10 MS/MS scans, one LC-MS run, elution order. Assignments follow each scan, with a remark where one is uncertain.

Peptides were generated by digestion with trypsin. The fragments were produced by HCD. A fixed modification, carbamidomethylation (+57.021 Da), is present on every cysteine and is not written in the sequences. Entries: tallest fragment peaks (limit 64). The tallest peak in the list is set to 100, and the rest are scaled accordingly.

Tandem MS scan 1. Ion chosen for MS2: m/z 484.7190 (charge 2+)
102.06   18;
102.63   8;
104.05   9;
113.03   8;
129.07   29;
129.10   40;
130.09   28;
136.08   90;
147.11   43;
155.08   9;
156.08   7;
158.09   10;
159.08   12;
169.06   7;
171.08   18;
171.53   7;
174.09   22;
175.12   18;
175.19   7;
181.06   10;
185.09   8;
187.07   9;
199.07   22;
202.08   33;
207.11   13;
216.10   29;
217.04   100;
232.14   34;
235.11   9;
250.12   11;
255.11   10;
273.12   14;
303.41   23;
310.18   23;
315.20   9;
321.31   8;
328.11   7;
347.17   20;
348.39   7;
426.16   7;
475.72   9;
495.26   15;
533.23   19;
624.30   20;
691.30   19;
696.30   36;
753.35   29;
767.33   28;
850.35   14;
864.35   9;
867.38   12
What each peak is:
m/z 147.11: y1 +K
m/z 310.18: y2 +Y
m/z 495.26: y4 +NA
m/z 624.30: y5 +E
m/z 753.35: y6 +E
m/z 867.38: y7 +N
m/z 216.10: b2 +TN
m/z 129.10: y1-H2O
m/z 130.09: y1-NH3
m/z 850.35: y7-NH3
m/z 199.07: b2-NH3
m/z 328.11: b3-NH3
m/z 475.72: parent-H2O(2+)
m/z 102.06: imm(E)
m/z 136.08: imm(Y)
Sequences that fit: {"TNEENAYK": "99%"}
Matched intensity: 40%

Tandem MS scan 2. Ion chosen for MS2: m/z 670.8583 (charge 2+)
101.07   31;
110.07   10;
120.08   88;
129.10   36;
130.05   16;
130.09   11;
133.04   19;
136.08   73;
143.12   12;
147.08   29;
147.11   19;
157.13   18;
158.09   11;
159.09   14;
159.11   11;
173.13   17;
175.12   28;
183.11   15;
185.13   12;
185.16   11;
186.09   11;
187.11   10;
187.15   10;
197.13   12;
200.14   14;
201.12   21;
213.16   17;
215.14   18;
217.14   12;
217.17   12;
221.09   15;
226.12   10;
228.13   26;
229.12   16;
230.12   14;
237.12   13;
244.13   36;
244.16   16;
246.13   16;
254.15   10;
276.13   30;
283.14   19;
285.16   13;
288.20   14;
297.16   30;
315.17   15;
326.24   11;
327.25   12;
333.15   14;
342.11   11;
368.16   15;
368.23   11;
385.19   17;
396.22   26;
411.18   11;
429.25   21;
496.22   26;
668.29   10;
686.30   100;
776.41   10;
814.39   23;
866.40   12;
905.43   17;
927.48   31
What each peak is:
m/z 147.08: y1 +Q
m/z 686.30: y6
m/z 814.39: y7 +K
m/z 927.48: y8 +I
m/z 228.13: b3 +GGL
m/z 315.17: b4 +S
m/z 130.05: y1-NH3
m/z 668.29: y6-H2O
m/z 297.16: b4-H2O
m/z 396.22: b5-H2O
m/z 200.14: a3
m/z 101.07: imm(Q)
Sequences that fit: {"GGLSVIKPPTDEQ": "99%"}
Matched intensity: 27%; Termini: one end was not made by the enzyme

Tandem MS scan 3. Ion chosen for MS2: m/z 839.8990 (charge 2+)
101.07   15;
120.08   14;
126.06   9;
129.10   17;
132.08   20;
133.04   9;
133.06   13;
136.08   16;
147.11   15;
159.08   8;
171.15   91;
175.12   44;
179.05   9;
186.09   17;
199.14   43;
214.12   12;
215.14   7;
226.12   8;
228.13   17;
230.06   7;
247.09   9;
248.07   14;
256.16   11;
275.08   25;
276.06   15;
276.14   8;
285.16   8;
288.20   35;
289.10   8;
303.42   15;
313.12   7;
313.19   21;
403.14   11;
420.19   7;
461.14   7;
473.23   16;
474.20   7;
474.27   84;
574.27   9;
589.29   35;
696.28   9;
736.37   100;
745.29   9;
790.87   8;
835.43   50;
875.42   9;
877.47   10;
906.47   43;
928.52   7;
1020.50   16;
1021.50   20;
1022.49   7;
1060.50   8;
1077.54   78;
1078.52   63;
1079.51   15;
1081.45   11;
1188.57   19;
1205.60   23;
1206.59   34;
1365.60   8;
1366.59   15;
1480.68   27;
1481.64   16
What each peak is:
m/z 175.12: y1 +R
m/z 288.20: y2 +L
m/z 474.27: y4 +GE
m/z 589.29: y5 +D
m/z 736.37: y6 +F
m/z 835.43: y7 +V
m/z 906.47: y8 +A
m/z 1020.50: y9 +N
m/z 1077.54: y10 +G
m/z 1205.60: y11 +Q
m/z 199.14: b2 +VV
m/z 474.20: b4 +N(+0.98)C
m/z 1060.50: y10-NH3
m/z 1188.57: y11-NH3
m/z 171.15: a2
m/z 186.09: internal-QG
m/z 248.07: internal-N(+0.98)C-CO
m/z 276.06: internal-N(+0.98)C
m/z 285.16: internal-NAV
m/z 289.10: internal-CQ
m/z 461.14: internal-N(+0.98)CQG
m/z 101.07: imm(Q)
m/z 120.08: imm(F)
m/z 133.04: imm(C(cam))
m/z 1021.50: y9+i
m/z 1206.59: y11+i
Sequences that fit: {"VVN(+0.98)CQGNAVFDGELR": "45%", "VVNCQGN(+0.98)AVFDGELR": "35%", "VVNCQ(+0.98)GNAVFDGELR": "15%"}

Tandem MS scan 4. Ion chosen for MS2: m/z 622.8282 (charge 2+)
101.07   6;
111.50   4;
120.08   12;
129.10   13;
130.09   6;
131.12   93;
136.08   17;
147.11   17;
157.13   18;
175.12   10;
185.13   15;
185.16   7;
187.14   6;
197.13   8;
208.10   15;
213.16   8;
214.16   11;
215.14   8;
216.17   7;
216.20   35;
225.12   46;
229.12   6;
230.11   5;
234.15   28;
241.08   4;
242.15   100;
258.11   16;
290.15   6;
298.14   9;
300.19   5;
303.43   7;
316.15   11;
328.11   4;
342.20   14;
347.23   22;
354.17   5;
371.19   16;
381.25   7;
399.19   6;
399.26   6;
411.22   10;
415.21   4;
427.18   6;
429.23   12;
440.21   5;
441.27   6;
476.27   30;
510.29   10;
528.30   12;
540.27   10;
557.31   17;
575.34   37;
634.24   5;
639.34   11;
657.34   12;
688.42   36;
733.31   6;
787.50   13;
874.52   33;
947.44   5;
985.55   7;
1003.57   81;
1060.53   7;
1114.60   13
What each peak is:
m/z 175.12: y1 +R
m/z 290.15: y2 +D
m/z 634.24: y5 +NN(+0.98)D
m/z 733.31: y6 +V
m/z 947.44: y8 +TL
m/z 1060.53: y9 +L
m/z 185.13: b2 +AI
m/z 399.26: b4 +LT
m/z 381.25: b4-H2O
m/z 157.13: a2
Sequences that fit: {"AILTLVNN(+0.98)DDR": "40%", "AILTLVN(+0.98)NDDR": "40%"}

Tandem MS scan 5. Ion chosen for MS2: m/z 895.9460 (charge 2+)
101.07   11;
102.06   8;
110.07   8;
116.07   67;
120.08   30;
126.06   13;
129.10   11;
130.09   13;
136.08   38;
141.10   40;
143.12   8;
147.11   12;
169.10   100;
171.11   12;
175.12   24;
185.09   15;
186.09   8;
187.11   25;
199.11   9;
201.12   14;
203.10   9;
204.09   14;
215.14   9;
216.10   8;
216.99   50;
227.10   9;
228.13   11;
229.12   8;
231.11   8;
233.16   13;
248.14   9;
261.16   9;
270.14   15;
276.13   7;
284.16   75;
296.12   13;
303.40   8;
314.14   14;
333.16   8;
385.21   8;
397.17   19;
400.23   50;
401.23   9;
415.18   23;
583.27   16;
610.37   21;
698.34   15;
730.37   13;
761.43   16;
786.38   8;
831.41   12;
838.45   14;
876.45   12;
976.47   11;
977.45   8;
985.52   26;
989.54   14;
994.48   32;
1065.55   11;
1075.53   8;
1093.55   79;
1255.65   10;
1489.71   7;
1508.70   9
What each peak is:
m/z 116.07: y1 +P
m/z 187.11: y2 +A
m/z 284.16: y3 +P
m/z 698.34: y7
m/z 261.16: b2 +IF
m/z 730.37: b6
m/z 831.41: b7 +T
m/z 994.48: b8 +Y
m/z 1093.55: b9 +V
m/z 169.10: y2-H2O
m/z 583.27: y6-H2O
m/z 976.47: b8-H2O
m/z 977.45: b8-NH3
m/z 1075.53: b9-H2O
m/z 1489.71: b13-H2O
m/z 233.16: a2
m/z 1065.55: a9
m/z 270.14: internal-TPA
m/z 296.12: internal-PSE-H2O
m/z 314.14: internal-PSE
m/z 333.16: internal-FAN
m/z 415.18: internal-PSET
m/z 102.06: imm(E)
m/z 110.07: imm(H)
m/z 120.08: imm(F)
m/z 136.08: imm(Y)
Sequences that fit: {"IFFANHTYVPSETPAP": "99%"}
Matched intensity: 54%; Termini: one end was not made by the enzyme

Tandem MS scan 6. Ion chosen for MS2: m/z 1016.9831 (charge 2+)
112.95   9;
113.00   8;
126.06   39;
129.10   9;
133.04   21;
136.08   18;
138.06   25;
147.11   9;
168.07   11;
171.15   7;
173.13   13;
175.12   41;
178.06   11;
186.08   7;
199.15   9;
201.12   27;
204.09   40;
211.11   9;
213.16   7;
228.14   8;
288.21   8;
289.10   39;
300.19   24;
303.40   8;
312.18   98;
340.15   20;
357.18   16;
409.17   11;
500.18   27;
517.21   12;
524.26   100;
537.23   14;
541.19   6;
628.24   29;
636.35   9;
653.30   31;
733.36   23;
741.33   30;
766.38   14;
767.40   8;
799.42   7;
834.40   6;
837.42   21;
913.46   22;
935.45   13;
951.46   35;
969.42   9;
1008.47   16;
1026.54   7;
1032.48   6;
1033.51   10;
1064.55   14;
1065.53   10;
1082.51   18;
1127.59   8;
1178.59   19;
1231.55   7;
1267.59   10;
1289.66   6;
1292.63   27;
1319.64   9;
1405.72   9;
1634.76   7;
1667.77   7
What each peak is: no assignments
Sequences that fit: unidentified

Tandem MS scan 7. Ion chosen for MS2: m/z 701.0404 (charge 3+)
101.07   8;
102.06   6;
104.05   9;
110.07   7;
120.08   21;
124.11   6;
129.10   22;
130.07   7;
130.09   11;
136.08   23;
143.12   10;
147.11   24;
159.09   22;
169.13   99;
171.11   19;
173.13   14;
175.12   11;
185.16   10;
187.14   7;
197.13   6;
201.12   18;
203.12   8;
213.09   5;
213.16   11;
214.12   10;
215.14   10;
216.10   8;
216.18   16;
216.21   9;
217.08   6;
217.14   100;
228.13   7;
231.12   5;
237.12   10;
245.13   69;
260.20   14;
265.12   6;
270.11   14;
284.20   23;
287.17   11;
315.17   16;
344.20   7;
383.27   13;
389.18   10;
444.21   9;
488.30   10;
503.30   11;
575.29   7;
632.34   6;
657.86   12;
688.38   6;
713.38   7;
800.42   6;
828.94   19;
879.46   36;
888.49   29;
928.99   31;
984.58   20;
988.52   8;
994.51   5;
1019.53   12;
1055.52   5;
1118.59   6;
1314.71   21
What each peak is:
m/z 147.11: y1 +K
m/z 260.20: y2 +I
m/z 1314.71: y11
m/z 657.86: y11(2+)
m/z 800.42: y14(2+) +GVE
m/z 828.94: y15(2+) +G
m/z 879.46: y16(2+) +T
m/z 928.99: y17(2+) +V
m/z 994.51: y18(2+) +M
m/z 245.13: b2 +LM
m/z 344.20: b3 +V
m/z 129.10: y1-H2O
m/z 130.09: y1-NH3
m/z 713.38: y12-H2O(2+)
m/z 217.14: a2
m/z 214.12: internal-GGV
m/z 216.10: internal-TGG
m/z 315.17: internal-VTGG
m/z 389.18: internal-MVTG
m/z 102.06: imm(E)
m/z 104.05: imm(M)
m/z 159.09: imm(W)
Sequences that fit: {"LMVTGGVEPS(+27.99)KENLTAWIK": "30%", "LMVTGGVEPSKENLT(+27.99)AWIK": "5%"}

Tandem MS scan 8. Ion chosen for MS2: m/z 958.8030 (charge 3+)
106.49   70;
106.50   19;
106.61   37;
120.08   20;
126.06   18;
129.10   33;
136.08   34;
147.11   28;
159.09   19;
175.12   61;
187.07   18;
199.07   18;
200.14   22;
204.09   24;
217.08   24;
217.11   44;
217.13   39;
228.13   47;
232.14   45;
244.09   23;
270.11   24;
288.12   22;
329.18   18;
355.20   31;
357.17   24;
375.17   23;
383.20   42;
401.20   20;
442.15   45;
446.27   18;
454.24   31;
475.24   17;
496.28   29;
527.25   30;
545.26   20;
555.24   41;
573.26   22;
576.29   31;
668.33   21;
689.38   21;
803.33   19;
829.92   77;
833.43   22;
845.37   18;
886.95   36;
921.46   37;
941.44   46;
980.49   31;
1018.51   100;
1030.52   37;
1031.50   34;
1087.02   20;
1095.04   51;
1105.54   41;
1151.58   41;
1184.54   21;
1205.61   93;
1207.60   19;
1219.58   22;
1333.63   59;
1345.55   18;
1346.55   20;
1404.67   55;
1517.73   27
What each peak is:
m/z 175.12: y1 +R
m/z 446.27: y4 +ALS
m/z 833.43: y8
m/z 1205.61: y11 +PFQ
m/z 829.92: y15(2+)
m/z 886.95: y16(2+) +N
m/z 1030.52: y18(2+) +TW
m/z 1095.04: y19(2+) +E
m/z 1151.58: y20(2+) +I
m/z 217.08: b2 +ES
m/z 573.26: b6
m/z 199.07: b2-H2O
m/z 442.15: b5-H2O
m/z 555.24: b6-H2O
m/z 668.33: b7-H2O
m/z 545.26: a6
m/z 228.13: internal-GGL
m/z 244.09: internal-EGG
m/z 120.08: imm(F)
m/z 159.09: imm(W)
Sequences that fit: {"ESEGGLIETWNPNNKPFQCAGVALSR": "90%"}
Matched intensity: 35%; Termini: one end was not made by the enzyme

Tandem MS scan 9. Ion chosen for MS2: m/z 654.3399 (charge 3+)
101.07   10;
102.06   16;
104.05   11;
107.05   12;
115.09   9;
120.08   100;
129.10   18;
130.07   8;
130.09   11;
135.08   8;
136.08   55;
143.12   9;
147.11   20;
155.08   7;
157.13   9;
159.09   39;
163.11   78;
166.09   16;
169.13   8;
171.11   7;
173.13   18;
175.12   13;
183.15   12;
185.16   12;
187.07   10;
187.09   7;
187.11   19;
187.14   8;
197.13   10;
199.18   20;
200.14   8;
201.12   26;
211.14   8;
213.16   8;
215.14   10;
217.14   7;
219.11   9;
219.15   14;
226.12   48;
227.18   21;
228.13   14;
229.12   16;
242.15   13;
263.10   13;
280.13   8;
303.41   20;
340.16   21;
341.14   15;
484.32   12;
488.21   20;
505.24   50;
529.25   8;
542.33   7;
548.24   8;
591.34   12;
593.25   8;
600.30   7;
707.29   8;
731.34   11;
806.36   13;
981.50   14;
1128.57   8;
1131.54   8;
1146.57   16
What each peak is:
m/z 166.09: y1 +F
m/z 280.13: y2 +N
m/z 505.24: y4 +PQ
m/z 548.24: b5
m/z 1131.54: b11
m/z 263.10: y2-NH3
m/z 488.21: y4-NH3
m/z 219.15: a2
m/z 340.16: internal-PQN
m/z 101.07: imm(Q)
m/z 102.06: imm(E)
m/z 120.08: imm(F)
Sequences that fit: {"VFDGELQEGGVLIVPQNF": "90%"}
Matched intensity: 27%; Termini: one end was not made by the enzyme

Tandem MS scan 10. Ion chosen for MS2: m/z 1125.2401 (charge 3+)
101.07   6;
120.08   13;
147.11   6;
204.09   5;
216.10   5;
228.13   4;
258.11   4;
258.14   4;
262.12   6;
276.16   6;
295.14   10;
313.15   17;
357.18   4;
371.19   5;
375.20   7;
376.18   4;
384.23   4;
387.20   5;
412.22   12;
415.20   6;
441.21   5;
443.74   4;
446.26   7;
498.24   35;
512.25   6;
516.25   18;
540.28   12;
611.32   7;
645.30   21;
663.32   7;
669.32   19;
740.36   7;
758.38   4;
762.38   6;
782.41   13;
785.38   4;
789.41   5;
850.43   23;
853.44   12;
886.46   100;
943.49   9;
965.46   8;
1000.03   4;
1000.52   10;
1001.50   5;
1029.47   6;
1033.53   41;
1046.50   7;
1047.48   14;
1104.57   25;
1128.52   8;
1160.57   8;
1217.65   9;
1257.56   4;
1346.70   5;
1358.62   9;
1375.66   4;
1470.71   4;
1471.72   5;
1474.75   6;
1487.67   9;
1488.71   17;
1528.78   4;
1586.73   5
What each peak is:
m/z 147.11: y1 +K
m/z 276.16: y2 +E
m/z 446.26: y4 +AV
m/z 789.41: y8
m/z 886.46: y9 +P
m/z 443.74: y9(2+)
m/z 1033.53: y10 +F
m/z 1104.57: y11 +A
m/z 1217.65: y12 +L
m/z 1346.70: y13 +E
m/z 1474.75: y14 +Q
m/z 943.49: y18(2+)
m/z 1000.03: y19(2+) +I
m/z 262.12: b2 +NF
m/z 375.20: b3 +L
m/z 1047.48: b10
m/z 1160.57: b11 +I
m/z 1375.66: b13 +SQ
m/z 258.14: y2-H2O
m/z 1029.47: b10-H2O
m/z 1358.62: b13-NH3
m/z 1470.71: b14-H2O
m/z 1471.72: b14-NH3
m/z 216.10: internal-SQ
m/z 228.13: internal-QV
m/z 258.11: internal-QE
m/z 295.14: internal-PSQ-H2O
m/z 313.15: internal-PSQ
m/z 357.18: internal-VQE
m/z 371.19: internal-QEL
m/z 412.22: internal-PSQV
m/z 441.21: internal-PGSAQ
m/z 512.25: internal-PGSAQA
m/z 540.28: internal-PSQVQ
m/z 669.32: internal-PSQVQE
m/z 101.07: imm(Q)
m/z 120.08: imm(F)
Sequences that fit: {"NFLAGSQDN(+0.98)VISQIPSQVQELAFPGSAQAVEK": "80%", "NFLAGSQ(+0.98)DNVISQIPSQVQELAFPGSAQAVEK": "15%"}